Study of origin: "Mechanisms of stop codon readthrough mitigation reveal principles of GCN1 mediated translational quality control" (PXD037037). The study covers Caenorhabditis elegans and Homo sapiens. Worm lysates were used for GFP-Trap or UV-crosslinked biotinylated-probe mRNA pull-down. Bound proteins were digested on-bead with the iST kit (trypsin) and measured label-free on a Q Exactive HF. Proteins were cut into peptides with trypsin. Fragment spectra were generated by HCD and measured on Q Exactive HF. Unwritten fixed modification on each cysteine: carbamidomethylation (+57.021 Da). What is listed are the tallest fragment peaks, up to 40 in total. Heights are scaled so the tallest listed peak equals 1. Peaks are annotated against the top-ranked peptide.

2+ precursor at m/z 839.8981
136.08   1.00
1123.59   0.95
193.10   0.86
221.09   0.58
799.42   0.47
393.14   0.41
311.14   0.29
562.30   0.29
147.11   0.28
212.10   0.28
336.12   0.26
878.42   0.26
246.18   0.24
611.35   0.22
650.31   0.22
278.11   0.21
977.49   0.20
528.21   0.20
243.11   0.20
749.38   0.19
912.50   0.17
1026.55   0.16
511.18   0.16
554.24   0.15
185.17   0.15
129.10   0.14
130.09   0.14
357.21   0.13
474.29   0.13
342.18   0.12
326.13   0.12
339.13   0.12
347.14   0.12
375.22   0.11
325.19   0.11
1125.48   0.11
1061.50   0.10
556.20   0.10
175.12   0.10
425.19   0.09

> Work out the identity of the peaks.
147.11 y1
246.18 y2
474.29 y4
611.35 y5
799.42 y7
912.50 y8
1026.55 y9
1123.59 y10
562.30 y10++
221.09 b2
278.11 b3
393.14 b4
556.20 b5
129.10 y1-H2O
130.09 y1-NH3
357.21 y3-H2O
193.10 a2
528.21 a5
212.10 int PN
325.19 int PNI
326.13 int GMH
336.12 int YGD
425.19 int GMHV
650.31 int PNIGMH
136.08 immonium Y

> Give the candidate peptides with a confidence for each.
1. GYGDYPNIGMHVEVK (confident)

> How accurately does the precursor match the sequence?
Compared with the calculated m/z (839.8983), the error amounts to -0.3 ppm.

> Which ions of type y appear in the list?
y1, y2, y4, y5, y7, y8, y9 and y10.

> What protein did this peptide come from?
GOLD domain-containing protein (tmed-4, Q9U1Z4, Caenorhabditis elegans), residues 54 to 68; it is shared, with other genes numbering 1.

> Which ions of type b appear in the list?
b2, b3, b4 and b5.